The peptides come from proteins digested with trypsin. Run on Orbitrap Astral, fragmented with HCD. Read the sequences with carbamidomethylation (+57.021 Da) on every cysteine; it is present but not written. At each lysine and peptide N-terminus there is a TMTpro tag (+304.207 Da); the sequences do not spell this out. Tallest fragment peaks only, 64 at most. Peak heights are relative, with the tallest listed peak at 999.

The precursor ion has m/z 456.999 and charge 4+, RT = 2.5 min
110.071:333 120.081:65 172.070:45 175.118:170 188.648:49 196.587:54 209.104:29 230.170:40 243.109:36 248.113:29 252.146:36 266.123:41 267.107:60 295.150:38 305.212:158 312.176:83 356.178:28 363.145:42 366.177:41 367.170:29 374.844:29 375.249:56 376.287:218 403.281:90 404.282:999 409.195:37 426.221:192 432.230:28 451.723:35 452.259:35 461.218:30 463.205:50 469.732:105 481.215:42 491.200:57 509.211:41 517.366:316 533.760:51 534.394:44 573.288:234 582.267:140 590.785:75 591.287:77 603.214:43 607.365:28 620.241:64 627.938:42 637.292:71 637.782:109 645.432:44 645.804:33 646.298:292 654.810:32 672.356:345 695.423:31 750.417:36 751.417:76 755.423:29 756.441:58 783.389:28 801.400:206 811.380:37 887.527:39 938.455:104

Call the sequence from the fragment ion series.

The precursor at m/z 456.999, charge 4+, has a neutral mass of 1823.967 Da.

y series, read from the C-terminus, beginning at water plus a proton (19.018):
y1 175.118: +156.100 = R
y2 312.176: +137.058 = H
y3 426.221: +114.045 = N
y4 573.288: +147.067 = F
y5 672.356: +99.068 = V
y6 801.400: +129.044 = E
y7 938.455: +137.055 = H
Going from the last y ion to the whole peptide (MH+): 886.52 = a stretch that the mass alone does not identify

Starting from a proton (1.007), the b series reads from the N-terminus:
b1 404.282: +403.275 = V with the terminal +304.21
b2 517.366: +113.084 = L/I
b3 645.432: +128.066 = Q
b? 887.527: +242.095 = a gap that may be N + Q (this step gives no order)

Result: VLQ<gap 242.095>HEVFNHR, incomplete where a mass is shown. I and L are not distinguished.

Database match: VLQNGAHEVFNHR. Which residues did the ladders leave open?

NGA accounts for the 242.095 gap (calc. 242.102).
The whole peptide comes to 1823.972 Da, against 1823.967 measured.

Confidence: confident, 99%
Fragment annotation: 404.28 is b1, 672.36 is y5, 110.07 is imm. H, 517.37 is b2, 646.30 is y11-NH3++, 573.29 is y4, 376.29 is a1, 801.40 is y6, 426.22 is y3, 175.12 is y1, 305.21 is whole tag, 582.27 is y10-NH3++, 469.73 is y7++, 938.46 is y7, 312.18 is y2, 591.29 is y10++ isotope, 590.79 is y10++, 120.08 is imm. F, 267.11 is int HE, 533.76 is y9++, 172.07 is int NG, 645.43 is b3, 266.12 is int GAH, 366.18 is int HEV, 887.53 is b6, 295.15 is y2-NH3, 409.20 is y3-NH3, 243.11 is int QN, 645.80 is y11-H2O++, 654.81 is y11++, 461.22 is y7-NH3++, 209.10 is int AH, 783.39 is y6-H2O, 356.18 is y9+++